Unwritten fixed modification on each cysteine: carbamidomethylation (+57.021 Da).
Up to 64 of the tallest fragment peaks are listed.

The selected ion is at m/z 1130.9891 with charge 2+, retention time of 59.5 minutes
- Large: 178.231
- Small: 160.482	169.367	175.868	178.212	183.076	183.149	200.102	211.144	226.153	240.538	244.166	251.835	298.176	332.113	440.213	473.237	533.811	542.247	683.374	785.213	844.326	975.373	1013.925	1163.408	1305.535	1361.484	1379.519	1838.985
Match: AQPLSEDNTSMECDPINDPK
Probability: 90%
Modifications: only the fixed ones
Share of listed intensity explained: 19%
Cleavages seen: 5 of 19
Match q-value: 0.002
Measured neutral mass: 2259.964 Da
Residues whose order the peaks leave open: A1-Q2, P3-T9, S10-D14, P15-I16, N17-D18, P19-K20
Assigned peaks: 183.076 b2-NH3 | 200.102 b2 | 226.153 y2-H2O | 244.166 y2 | 473.237 y4 | 683.374 y6 | 1305.535 y11

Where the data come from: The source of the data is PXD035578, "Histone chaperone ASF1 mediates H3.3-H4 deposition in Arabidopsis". This one is from Arabidopsis thaliana. Sample details: strain: Col-0; method: IP-MS, 140 min gradient, Orbitrap. Protein digestion was performed with trypsin. Fragmentation mode: HCD.